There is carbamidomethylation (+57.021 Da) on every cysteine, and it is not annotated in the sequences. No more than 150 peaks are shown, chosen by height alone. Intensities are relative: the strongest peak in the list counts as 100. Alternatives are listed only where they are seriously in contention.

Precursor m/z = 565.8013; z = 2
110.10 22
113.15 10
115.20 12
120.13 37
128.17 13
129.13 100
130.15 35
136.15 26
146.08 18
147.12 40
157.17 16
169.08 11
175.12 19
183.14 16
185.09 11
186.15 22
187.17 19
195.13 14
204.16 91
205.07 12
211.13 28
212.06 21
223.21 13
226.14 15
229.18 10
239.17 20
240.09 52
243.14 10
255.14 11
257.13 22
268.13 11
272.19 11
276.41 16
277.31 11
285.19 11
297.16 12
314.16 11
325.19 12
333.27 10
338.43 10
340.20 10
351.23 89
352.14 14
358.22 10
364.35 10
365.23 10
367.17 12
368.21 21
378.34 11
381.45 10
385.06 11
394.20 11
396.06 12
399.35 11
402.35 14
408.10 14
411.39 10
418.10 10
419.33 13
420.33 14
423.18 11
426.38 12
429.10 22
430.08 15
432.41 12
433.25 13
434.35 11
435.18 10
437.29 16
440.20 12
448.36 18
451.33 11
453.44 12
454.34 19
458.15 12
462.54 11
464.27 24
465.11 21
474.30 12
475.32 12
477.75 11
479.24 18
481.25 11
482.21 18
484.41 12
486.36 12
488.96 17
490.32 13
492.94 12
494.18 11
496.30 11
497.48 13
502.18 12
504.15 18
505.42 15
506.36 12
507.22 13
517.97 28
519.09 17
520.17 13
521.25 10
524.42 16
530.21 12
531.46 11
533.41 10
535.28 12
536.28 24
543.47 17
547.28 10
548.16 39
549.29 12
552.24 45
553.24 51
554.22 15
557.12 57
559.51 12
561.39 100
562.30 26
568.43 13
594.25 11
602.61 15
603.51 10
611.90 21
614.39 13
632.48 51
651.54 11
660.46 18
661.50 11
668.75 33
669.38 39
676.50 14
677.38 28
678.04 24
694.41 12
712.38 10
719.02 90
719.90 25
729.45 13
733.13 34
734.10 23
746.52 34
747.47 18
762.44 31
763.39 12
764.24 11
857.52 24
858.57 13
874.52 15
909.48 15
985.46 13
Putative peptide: QQQNAPLFGK
Chance of being right: 99%
Calculated mass: 1129.5880 Da
Explained intensity: 36%
Bond coverage: 8 of 9
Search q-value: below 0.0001
Protein match: Coiled-coil domain-containing protein 102A (Ccdc102a, Q3TMW1)
Position in protein: 511-520
Species: Mus musculus
Stretches of unproven order: none
Explained peaks:
- immonium F, 120.13
- y(1)-H2O, 129.13
- y(1), 147.12
- y(2)-H2O, 186.15
- y(2), 204.16
- a(2), 229.18
- b(2)-H2O, 239.17
- b(2)-NH3, 240.09
- b(2), 257.13
- y(3)-H2O, 333.27
- y(3), 351.23
- y(3) isotope, 352.14
- b(3)-H2O, 367.17
- b(3)-NH3, 368.21
- y(4), 464.27
- b(4)-H2O, 481.25
- b(4)-NH3, 482.21
- b(5)-H2O, 552.24
- b(5)-NH3, 553.24
- b(5)-NH3 isotope, 554.22
- parent-H2O++, 557.12
- y(5), 561.39
- y(5) isotope, 562.30
- y(6), 632.48
- y(7), 746.52
- y(7) isotope, 747.47
- b(7)-H2O, 762.44
- y(8), 874.52
- b(8)-H2O, 909.48

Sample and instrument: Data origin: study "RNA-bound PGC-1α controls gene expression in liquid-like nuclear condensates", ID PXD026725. The sample was obtained from Mus musculus. Peptides were produced with trypsin as the protease. Fragment m/z values are accurate only to about 0.5.